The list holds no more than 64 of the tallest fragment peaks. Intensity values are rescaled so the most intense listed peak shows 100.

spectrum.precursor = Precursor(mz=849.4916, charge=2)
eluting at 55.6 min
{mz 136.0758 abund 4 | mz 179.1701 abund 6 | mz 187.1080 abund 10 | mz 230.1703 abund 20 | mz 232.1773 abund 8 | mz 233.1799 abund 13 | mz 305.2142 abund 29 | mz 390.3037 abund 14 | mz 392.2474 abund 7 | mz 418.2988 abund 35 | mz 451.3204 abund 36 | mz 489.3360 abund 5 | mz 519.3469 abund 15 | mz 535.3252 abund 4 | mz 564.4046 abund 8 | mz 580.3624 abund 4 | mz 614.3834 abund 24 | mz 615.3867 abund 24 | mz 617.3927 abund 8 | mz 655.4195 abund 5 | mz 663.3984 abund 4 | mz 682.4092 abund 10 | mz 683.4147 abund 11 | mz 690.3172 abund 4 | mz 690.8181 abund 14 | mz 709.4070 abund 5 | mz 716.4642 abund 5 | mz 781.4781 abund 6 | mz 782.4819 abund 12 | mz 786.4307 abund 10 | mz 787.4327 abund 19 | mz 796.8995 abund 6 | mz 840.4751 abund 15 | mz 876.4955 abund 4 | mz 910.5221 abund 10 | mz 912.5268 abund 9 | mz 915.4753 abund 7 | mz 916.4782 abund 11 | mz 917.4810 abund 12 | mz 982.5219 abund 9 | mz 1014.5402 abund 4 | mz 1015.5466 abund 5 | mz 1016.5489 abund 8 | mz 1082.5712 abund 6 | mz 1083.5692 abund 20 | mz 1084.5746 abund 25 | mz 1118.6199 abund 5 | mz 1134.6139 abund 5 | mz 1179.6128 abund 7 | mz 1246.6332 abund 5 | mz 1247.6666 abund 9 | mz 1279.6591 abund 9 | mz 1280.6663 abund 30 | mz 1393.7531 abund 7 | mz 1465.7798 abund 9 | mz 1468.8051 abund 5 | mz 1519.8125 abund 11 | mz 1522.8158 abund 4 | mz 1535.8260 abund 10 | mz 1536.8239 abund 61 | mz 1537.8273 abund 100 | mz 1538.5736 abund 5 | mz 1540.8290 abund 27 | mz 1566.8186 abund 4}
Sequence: (+304.21)-IAQVC(+57.02)LEEK(+304.21) - 0.99
PTMs: a TMTpro tag on the N-terminus, carbamidomethylation on C5 and a TMTpro tag on K9
Formula: C62[13C]14H130N14[15N]4O22S
Theoretical neutral mass: 1696.9679 Da
Precursor error: +0.4 ppm
Matched intensity: 20%
Bond coverage: 8 of 8
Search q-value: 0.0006
Organism: Mus musculus
Residues the ladder does not order: none
Peak annotations: whole tag = 305.2142 | a1 = 390.3037 | b1 = 418.2988 | y1 = 451.3204 | b2 = 489.3360 | y2 = 580.3624 | b3 = 617.3927 | y3 = 709.4070 | b4 = 716.4642 | b5 = 876.4955 | y5 = 982.5219 | b7 = 1118.6199 | b8 = 1247.6666

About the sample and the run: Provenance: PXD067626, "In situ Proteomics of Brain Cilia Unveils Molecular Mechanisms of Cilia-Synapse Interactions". Material from Mus musculus was analysed. Sample details: extract: streptavidin-enriched biotinylated proteins; fraction: fraction 6. The proteins underwent trypsin digestion. Fragmented by HCD.